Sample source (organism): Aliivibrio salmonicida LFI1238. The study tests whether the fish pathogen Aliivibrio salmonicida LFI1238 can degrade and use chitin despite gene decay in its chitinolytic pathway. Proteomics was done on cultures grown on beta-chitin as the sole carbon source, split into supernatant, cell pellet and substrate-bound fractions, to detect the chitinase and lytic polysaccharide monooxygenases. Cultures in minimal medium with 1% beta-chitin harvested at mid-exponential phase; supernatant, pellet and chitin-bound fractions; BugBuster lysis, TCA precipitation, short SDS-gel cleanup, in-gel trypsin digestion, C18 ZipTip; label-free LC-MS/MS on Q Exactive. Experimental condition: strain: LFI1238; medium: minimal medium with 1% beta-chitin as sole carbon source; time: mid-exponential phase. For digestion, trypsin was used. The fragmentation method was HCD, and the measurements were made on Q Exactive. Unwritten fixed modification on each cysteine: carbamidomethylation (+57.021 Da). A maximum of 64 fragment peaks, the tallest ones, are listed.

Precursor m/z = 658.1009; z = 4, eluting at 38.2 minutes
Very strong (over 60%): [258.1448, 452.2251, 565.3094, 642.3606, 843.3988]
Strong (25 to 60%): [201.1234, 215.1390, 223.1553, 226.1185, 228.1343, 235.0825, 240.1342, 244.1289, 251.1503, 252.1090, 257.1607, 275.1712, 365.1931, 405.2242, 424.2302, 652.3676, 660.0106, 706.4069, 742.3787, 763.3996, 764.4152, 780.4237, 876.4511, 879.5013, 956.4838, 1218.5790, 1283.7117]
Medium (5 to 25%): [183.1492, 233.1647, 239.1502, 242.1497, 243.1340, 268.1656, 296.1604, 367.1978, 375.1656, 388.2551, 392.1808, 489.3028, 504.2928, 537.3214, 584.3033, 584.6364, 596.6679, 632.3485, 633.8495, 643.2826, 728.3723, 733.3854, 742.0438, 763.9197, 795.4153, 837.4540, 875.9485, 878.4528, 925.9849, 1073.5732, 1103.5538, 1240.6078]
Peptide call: SLNHIYDLFDKPLGHVQYTIQK (near certain, 99%)
Mods: none
Monoisotopic mass: 2628.3700 Da
Intensity explained: 78%
Cleavages seen: 16 of 21
Taxon: Aliivibrio salmonicida
Neutral mass: 2628.374 Da
Explained peaks: b2 201.1234, internal TI 215.1390, internal HI-CO 223.1553, internal LN 228.1343, internal IQ 242.1497, internal DK 244.1289, internal HI 251.1503, internal NH 252.1090, y2-H2O 257.1607, y2-NH3 258.1448, internal PLG 268.1656, y2 275.1712, internal LNH 365.1931, y3 388.2551, internal IYD 392.1808, internal PLGH 405.2242, a4 424.2302, b4 452.2251, y4 489.3028, internal PLGHV 504.2928, b5 565.3094, b15^3 584.3033, b15^3 iso1 584.6364, internal PLGHVQ 632.3485, y11-NH3^2 633.8495, y11^2 642.3606, y5 652.3676, b17^3 660.0106, y12^2 706.4069, b6 728.3723, y6-NH3 763.3996, y13^2 763.9197, y13^2 iso1 764.4152, y6 780.4237, y14^2 837.4540, b7 843.3988, b15^2 875.9485, b15^2 iso1 876.4511, y7 879.5013, b8 956.4838, y9 1073.5732, b9 1103.5538, b10 1218.5790, y11 1283.7117